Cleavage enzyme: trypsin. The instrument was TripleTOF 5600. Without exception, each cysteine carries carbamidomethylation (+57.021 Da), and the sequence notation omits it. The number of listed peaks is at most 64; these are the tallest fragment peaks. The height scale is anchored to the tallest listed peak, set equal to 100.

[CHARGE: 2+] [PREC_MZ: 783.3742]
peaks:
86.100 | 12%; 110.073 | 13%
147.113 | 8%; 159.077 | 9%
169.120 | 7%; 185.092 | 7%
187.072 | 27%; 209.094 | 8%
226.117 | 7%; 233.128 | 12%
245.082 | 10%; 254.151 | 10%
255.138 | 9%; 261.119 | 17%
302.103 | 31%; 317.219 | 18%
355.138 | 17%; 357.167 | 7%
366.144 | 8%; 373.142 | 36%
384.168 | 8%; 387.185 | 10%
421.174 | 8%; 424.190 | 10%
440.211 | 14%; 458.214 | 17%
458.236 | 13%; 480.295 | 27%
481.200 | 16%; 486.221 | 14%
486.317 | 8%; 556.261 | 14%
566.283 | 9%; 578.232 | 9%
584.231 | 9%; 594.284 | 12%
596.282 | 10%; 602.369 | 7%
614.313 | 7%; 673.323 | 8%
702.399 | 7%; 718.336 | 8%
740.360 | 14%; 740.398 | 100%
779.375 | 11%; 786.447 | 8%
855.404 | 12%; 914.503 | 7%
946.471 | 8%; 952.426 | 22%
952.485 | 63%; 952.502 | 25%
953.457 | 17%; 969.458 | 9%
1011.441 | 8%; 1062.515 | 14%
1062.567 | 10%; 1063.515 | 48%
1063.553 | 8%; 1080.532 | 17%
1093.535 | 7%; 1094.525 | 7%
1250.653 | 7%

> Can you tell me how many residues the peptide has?
Residues: 14.

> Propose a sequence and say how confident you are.
ADEGIQPDPYYGLK, 0.99

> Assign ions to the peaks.
147.113: y1; 317.219: y3; 740.398: y6; 952.485: y8; 1080.532: y9; 1250.653: y11; 187.072: b2; 373.142: b4; 486.221: b5; 1062.515: y9-H2O; 1063.515: y9-NH3; 159.077: a2; 424.190: int(PYY)

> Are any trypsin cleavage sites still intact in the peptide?
Zero.

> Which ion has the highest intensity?
m/z 740.398 is assigned as y6, that is, the last 6 residues (PYYGLK), charge 1+.

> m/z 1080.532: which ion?
m/z 1080.532 is identified as y9, representing the last 9 residues (QPDPYYGLK), charge 1+.